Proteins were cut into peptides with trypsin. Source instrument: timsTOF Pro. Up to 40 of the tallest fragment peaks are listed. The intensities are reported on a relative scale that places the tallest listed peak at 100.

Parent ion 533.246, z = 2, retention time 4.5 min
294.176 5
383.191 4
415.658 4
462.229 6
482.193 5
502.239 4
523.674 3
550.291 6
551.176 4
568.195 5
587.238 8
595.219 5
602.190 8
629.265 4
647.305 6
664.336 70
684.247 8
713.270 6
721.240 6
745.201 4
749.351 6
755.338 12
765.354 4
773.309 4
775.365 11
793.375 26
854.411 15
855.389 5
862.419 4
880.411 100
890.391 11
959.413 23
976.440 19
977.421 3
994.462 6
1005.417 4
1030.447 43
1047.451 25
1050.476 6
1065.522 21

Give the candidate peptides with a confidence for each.
ANSENANAFK, secure

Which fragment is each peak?
294.18: y2
550.29: y5
664.34: y6
793.38: y7
880.41: y8
994.46: y9
587.24: b6
462.23: y4-NH3
647.31: y6-NH3
775.37: y7-H2O
976.44: y9-H2O
977.42: y9-NH3
684.25: b7-NH3

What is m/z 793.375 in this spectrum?
m/z 793.375 is y7: the last 7 residues (ENANAFK), charge 1+.

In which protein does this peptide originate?
RanBD1 domain-containing protein (PDIGIT_LOCUS5797, A0A9W4XTZ3), residues 227 to 236.

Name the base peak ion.
m/z 880.411 is due to y8, that is, the last 8 residues (SENANAFK), charge 1+.